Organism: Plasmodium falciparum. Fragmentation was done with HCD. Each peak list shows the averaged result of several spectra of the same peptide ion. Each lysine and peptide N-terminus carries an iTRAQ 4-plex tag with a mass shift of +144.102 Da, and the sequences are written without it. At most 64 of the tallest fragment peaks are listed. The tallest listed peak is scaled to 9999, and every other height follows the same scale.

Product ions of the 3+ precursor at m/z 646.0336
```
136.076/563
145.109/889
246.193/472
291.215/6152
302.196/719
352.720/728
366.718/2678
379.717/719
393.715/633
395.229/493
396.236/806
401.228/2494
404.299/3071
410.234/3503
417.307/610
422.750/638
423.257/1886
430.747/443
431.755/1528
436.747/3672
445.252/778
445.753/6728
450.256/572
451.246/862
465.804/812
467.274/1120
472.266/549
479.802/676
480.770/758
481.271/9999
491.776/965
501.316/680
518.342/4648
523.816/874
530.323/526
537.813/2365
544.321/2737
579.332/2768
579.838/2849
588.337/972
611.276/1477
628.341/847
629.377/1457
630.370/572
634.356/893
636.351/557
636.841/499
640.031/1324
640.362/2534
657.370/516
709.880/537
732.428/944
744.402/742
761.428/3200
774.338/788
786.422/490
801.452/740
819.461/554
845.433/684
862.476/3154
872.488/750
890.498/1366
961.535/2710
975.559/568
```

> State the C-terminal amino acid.
K, lysine.

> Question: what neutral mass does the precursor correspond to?
1935.079 Da, where the mass equals 3 times (m/z − 1.00728).

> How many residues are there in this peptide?
Peptide length = 13 residues.

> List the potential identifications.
{"KWESAALTNENIK": 0.99}

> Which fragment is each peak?
* 145.109 = whole tag
* 291.215 = y1
* 302.196 = b2++
* 366.718 = b3++
* 401.228 = b4-H2O++
* 404.299 = y2
* 410.234 = b4++
* 417.307 = b1
* 436.747 = b5-H2O++
* 445.753 = b5++
* 472.266 = b6-H2O++
* 481.271 = b6++
* 501.316 = y3-NH3
* 518.342 = y3
* 537.813 = b7++
* 579.332 = b8-H2O++
* 579.838 = b8-H2O++ 13C
* 588.337 = b8++
* 629.377 = y4-H2O
* 630.370 = y4-H2O 13C
* 636.351 = b9-H2O++
* 636.841 = b9-NH3++
* 640.031 = prec-H2O+++
* 640.362 = prec-NH3+++
* 709.880 = b10++
* 732.428 = b3
* 744.402 = y5-NH3
* 761.428 = y5
* 801.452 = b4-H2O
* 819.461 = b4
* 862.476 = y6
* 872.488 = b5-H2O
* 890.498 = b5
* 961.535 = b6
* 975.559 = y7

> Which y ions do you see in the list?
y1, y2, y3, y5, y6 and y7.

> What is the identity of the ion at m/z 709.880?
The annotation at m/z 709.880 is b10++, which stands for the first 10 residues (KWESAALTNE), charge 2+.

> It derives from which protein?
Apurinic-apyrimidinic endonuclease 1 (APN1, Q8IE02), residues 349 to 361.